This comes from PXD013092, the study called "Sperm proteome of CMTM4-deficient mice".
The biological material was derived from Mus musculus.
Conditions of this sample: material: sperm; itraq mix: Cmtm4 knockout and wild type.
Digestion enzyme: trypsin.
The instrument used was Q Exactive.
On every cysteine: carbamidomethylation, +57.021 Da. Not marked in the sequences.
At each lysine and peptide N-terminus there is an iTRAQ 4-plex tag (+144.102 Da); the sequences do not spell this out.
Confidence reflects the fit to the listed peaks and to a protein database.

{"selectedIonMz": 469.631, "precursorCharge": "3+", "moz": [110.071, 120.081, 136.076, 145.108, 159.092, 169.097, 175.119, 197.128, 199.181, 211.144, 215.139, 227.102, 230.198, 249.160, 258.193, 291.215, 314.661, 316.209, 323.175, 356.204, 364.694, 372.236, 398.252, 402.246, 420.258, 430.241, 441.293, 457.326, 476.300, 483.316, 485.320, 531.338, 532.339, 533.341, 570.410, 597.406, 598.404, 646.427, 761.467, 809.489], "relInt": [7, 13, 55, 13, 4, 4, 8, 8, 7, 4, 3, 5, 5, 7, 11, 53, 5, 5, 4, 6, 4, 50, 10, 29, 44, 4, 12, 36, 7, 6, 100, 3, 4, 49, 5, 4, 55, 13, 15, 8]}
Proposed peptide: LNIIYLLEK
Estimated confidence: high
Modified residues: only the fixed ones
Chemical formula: C62[13C]6H115N13[15N]2O16
Monoisotopic mass: 1405.8788 Da
Share of listed intensity explained: 79%
Cleavages seen: 8 of 8
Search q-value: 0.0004
From protein: Cilia- and flagella-associated protein 61 (Cfap61, Q8CEL2)
Location: 42-50
Protein's organism: Mus musculus
Precursor neutral mass: 1405.871 Da
Residues the ladder does not order: none
Identified fragments: imm. Y 136.076 | cleaved tag 145.108 | a1 230.198 | b1 258.193 | y1 291.215 | b2 372.236 | y2-H2O 402.246 | y2 420.258 | a3 457.326 | b3 485.320 | y3 533.341 | a4 570.410 | b4 598.404 | y4 646.427 | b5 761.467 | y5 809.489